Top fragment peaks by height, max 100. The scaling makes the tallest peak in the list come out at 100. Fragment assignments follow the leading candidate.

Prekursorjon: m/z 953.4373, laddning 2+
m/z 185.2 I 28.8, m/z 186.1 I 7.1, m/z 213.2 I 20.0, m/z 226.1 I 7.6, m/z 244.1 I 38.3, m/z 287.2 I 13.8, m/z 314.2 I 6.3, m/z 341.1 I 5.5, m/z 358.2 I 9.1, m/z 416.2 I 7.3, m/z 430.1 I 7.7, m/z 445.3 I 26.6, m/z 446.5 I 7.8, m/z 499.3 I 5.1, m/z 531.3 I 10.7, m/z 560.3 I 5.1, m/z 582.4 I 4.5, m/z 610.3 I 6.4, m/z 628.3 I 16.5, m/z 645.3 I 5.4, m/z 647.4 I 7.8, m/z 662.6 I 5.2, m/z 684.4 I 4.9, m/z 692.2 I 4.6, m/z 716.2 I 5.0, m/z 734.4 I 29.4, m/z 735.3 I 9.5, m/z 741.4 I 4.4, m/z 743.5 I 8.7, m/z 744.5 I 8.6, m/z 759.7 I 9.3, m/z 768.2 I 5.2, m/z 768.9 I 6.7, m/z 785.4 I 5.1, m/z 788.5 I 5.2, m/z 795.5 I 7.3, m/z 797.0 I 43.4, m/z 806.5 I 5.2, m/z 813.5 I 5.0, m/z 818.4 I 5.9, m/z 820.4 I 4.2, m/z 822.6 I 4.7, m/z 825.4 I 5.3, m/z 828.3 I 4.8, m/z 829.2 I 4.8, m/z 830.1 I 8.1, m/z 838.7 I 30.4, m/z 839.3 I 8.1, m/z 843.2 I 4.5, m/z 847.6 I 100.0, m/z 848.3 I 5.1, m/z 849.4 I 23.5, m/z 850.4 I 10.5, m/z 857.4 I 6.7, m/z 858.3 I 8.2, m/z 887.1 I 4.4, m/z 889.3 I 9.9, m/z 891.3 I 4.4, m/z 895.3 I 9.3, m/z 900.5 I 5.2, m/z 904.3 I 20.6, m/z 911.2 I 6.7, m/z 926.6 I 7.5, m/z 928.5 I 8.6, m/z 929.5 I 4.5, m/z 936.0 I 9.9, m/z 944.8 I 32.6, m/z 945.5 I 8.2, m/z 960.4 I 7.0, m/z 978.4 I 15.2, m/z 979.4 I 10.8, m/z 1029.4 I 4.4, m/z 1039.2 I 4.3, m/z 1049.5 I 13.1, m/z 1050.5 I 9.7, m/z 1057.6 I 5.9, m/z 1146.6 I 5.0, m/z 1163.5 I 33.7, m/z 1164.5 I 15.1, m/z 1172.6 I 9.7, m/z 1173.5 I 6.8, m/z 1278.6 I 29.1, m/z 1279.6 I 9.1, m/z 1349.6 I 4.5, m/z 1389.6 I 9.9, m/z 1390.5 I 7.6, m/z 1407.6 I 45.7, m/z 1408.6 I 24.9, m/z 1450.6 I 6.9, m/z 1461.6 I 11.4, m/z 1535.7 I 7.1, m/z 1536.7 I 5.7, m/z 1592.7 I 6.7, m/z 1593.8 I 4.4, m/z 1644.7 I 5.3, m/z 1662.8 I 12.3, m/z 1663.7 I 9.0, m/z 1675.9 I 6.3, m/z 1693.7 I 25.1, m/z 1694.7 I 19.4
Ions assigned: {"244.1": "y2 +PK", "358.2": "y3 +N", "445.3": "y4 +S", "560.3": "y5 +D", "647.4": "y6 +S", "734.4": "y7 +S", "849.4": "y8 +D", "978.4": "y9 +E", "1049.5": "y10 +A", "1163.5": "y11 +N", "582.4": "y11(2+)", "1278.6": "y12 +D", "1407.6": "y13 +E", "1535.7": "y14 +K", "1592.7": "y15 +G", "797.0": "y15(2+)", "1693.7": "y16 +T", "847.6": "y16(2+)", "213.2": "b2 +VI", "314.2": "b3 +T", "499.3": "b5 +GK", "628.3": "b6 +E", "743.5": "b7 +D", "857.4": "b8 +N", "928.5": "b9 +A", "1057.6": "b10 +E", "1172.6": "b11 +D", "1461.6": "b14 +SSD", "1662.8": "b16 +SN", "226.1": "y2-H2O", "960.4": "y9-H2O", "1389.6": "y13-H2O", "838.7": "y16-H2O(2+)", "610.3": "b6-H2O", "1644.7": "b16-H2O", "185.2": "a2", "900.5": "a9", "944.8": "precursor-H2O(2+)", "735.3": "y7+i", "850.4": "y8+i", "929.5": "b9+i", "979.4": "y9+i", "1050.5": "y10+i", "1164.5": "y11+i", "1173.5": "b11+i", "1279.6": "y12+i", "1408.6": "y13+i", "1536.7": "y14+i", "1593.8": "y15+i", "1663.7": "b16+i", "1694.7": "y16+i"}
Candidate sequences:
1. VITGKEDNAEDSSDSNPK, 99%
Bonds covered: 15 of 17
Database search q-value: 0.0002

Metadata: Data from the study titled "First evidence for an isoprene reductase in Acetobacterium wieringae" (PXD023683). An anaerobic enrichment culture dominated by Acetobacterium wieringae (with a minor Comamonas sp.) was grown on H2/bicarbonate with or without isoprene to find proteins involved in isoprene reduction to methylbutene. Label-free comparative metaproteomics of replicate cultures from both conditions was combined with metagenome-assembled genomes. Protease used: trypsin. The instrument was Orbitrap Fusion Lumos, and the fragmentation method was HCD. Fragment masses are of low resolution, good to about 0.5 m/z.